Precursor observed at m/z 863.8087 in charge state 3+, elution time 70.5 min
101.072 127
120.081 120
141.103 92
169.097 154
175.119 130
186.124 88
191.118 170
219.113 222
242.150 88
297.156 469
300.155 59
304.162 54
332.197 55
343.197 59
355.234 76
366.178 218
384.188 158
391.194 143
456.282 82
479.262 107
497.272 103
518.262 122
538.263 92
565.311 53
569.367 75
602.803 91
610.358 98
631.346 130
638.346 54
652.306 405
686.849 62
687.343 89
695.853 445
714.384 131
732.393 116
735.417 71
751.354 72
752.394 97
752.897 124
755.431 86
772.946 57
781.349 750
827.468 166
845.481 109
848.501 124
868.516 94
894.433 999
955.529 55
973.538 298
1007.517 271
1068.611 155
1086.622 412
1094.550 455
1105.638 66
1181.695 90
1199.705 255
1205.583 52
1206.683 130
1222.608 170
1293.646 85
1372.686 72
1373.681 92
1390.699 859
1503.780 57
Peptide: AFLGELTLQLLPAQSLIENFSER (prob. 0.99)
Formula: C118H189N29O36
Mass error: +7.4 ppm
Protein match: E3 ubiquitin-protein ligase SHPRH (SHPRH, Q149N8)
Residues: 114-136
Organism: Homo sapiens
Measured neutral mass: 2588.404 Da
Order not fixed by the main ion series: A1-F2, G4-E5
Fragment annotation:
101.072 127 immonium Q
120.081 120 immonium F
141.103 92 internal PA-CO
169.097 154 internal PA
175.119 130 y(1)
186.124 88 none
191.118 170 a(2)
219.113 222 b(2)
242.150 88 internal LQ
297.156 469 internal PAQ
300.155 59 internal LGE
304.162 54 y(2)
332.197 55 b(3)
343.197 59 internal TLQ
355.234 76 internal LQL
366.178 218 none
384.188 158 internal PAQS
391.194 143 y(3)
456.282 82 internal LTLQ
479.262 107 none
497.272 103 internal PAQSL
518.262 122 b(5)
538.263 92 y(4)
565.311 53 none
569.367 75 none
602.803 91 y(10)-H2O^2+
610.358 98 internal PAQSLI
631.346 130 b(6)
638.346 54 none
652.306 405 y(5)
686.849 62 y(12)-H2O^2+
687.343 89 y(12)-NH3^2+
695.853 445 y(12)^2+
714.384 131 b(7)-H2O
732.393 116 b(7)
735.417 71 none
751.354 72 none
752.394 97 y(13)^2+
752.897 124 y(13)^2+ iso1
755.431 86 none
772.946 57 none
781.349 750 y(6)
827.468 166 b(8)-H2O
845.481 109 b(8)
848.501 124 none
868.516 94 none
894.433 999 y(7)
955.529 55 b(9)-H2O
973.538 298 b(9)
1007.517 271 y(8)
1068.611 155 b(10)-H2O
1086.622 412 b(10)
1094.550 455 y(9)
1105.638 66 none
1181.695 90 b(11)-H2O
1199.705 255 b(11)
1205.583 52 y(10)-NH3
1206.683 130 none
1222.608 170 y(10)
1293.646 85 y(11)
1372.686 72 y(12)-H2O
1373.681 92 y(12)-NH3
1390.699 859 y(12)
1503.780 57 y(13)

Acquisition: Origin (species): Homo sapiens. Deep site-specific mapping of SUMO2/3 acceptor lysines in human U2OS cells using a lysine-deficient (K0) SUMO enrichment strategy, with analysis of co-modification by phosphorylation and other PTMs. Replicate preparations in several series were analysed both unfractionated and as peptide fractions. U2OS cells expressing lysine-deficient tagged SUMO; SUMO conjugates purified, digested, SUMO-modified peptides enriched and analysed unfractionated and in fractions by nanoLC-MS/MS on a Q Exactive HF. Peptides were produced with trypsin as the protease. The fragments were produced by HCD.